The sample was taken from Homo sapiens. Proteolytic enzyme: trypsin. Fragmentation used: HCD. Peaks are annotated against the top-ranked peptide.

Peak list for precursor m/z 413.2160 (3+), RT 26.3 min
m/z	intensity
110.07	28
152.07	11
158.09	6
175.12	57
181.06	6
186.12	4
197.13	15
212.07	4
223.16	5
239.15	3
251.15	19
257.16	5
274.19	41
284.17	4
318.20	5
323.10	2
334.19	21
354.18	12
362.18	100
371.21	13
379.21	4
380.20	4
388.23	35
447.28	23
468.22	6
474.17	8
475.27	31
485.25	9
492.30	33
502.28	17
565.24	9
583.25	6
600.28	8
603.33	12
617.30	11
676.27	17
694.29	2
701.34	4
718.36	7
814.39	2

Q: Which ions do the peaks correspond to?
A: 175.12 -> y1 | 274.19 -> y2 | 388.23 -> y3 | 502.28 -> y4 | 617.30 -> y5 | 380.20 -> b3 | 158.09 -> y1-NH3 | 257.16 -> y2-NH3 | 371.21 -> y3-NH3 | 485.25 -> y4-NH3 | 600.28 -> y5-NH3 | 362.18 -> b3-H2O | 475.27 -> b4-H2O | 603.33 -> b5-H2O | 718.36 -> b6-H2O | 223.16 -> internal-LH-CO | 251.15 -> internal-LH | 379.21 -> internal-HLQ | 492.30 -> internal-LHLQ | 110.07 -> imm. H

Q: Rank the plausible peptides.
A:
#1 ELHLQDNNVR (confidence 99%)

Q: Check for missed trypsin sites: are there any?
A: Zero missed sites.